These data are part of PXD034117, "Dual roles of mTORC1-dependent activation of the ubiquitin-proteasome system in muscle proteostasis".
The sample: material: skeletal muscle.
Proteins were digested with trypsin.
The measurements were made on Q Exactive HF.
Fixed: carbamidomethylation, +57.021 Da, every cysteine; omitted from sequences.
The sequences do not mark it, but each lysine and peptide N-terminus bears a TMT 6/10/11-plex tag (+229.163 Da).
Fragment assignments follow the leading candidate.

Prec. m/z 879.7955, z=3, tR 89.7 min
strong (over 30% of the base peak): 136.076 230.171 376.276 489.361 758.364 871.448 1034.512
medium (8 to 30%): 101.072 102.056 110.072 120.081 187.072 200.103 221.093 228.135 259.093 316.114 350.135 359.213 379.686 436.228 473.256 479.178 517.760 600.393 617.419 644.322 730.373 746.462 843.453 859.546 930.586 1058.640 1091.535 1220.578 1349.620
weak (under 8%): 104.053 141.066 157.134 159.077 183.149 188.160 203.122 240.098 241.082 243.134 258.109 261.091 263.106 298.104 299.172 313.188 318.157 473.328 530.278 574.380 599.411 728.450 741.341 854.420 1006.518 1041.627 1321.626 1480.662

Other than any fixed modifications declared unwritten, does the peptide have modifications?
Nope.

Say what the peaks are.
101.072	immonium Q
102.056	immonium E
104.053	immonium M
136.076	immonium Y
159.077	int(GE-CO)
187.072	int(GE)
200.103	int(QA)
221.093	int(YG)
228.135	int(NL)
230.171	intact tag
240.098	int(EQ-H2O)
241.082	int(EE-H2O)
243.134	int(LE)
258.109	int(EQ)
259.093	int(EE)
261.091	int(EM)
298.104	int(GEE-H2O)
299.172	int(VQA)
313.188	int(QAL)
316.114	int(GEE)
350.135	int(YGE)
359.213	b1
376.276	y1
473.256	b3
479.178	int(YGEE)
489.361	y2
530.278	b4
599.411	y3-H2O
600.393	y3-NH3
617.419	y3
644.322	b5
728.450	y4-H2O
730.373	a6
741.341	b6-NH3
746.462	y4
758.364	b6
843.453	a7
854.420	b7-NH3
859.546	y5
871.448	b7
930.586	y6
1006.518	a8
1034.512	b8
1058.640	y7
1091.535	b9
1220.578	b10
1321.626	a11
1349.620	b11
1480.662	b12

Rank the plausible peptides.
1. EGGGNNLYGEEMVQALEQLK: 99%